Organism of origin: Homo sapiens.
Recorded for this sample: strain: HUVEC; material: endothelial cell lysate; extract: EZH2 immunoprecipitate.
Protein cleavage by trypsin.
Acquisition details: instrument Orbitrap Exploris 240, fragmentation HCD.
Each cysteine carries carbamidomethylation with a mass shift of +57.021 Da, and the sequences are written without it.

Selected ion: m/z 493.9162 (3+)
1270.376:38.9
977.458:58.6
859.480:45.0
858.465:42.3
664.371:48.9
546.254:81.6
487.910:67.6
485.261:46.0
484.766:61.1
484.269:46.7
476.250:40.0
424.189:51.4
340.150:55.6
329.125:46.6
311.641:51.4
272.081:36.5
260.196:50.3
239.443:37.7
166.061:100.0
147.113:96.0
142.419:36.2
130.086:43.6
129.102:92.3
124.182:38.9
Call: (fo)-HYVGHGNAINELK
Certainty: 90%
Modified residues: formylation on the N-terminus | Chemical formula: C65H98N20O20 | Bond coverage: 8 of 12 | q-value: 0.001 | Taxon: Homo sapiens | Neutral mass: 1478.727 Da
Peak annotations: {"y1+": 147.11, "y2+": 260.20, "y8+": 858.47, "b1+": 166.06, "b2+": 329.13, "b5++": 311.64, "b6++": 340.15, "b9+": 977.46, "b10++": 546.25, "y1-H2O+": 129.10, "y1-NH3+": 130.09, "precursor-H2O+++": 487.91}